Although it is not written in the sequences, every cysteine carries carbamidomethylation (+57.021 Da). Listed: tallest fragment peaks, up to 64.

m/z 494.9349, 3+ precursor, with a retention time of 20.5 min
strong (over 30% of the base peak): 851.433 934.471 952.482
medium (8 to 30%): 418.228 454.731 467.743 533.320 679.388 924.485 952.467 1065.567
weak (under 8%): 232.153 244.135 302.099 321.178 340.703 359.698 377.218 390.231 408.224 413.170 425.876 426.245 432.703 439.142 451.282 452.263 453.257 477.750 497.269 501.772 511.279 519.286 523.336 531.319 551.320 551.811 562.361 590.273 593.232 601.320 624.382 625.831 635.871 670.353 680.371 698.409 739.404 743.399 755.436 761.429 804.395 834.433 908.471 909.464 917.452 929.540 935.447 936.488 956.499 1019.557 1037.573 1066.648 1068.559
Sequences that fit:
* QAIRVEGD(-18.01)TLPSSK (15%)
* QAIRVE(-18.01)GDTLPSSK (15%)
* something else (70%)
The fragments leave the site open.
Annotation (best match): 321.178 (y3), 418.228 (y4), 451.282 (b4-H2O), 452.263 (b4-NH3), 467.743 (b9-H2O++), 531.319 (y5), 679.388 (b6-H2O), 680.371 (b6-NH3), 851.433 (b8), 924.485 (a9), 934.471 (b9-H2O), 935.447 (b9-NH3), 952.482 (b9), 1037.573 (a10), 1065.567 (b10)

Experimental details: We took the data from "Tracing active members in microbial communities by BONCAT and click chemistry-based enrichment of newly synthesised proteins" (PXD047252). Species in the dataset: Saccharomyces cerevisiae and Escherichia coli str. K-12 substr. W3110. The peptides come from proteins digested with trypsin. Instrument for these spectra: Bruker Daltonics timsTOF series.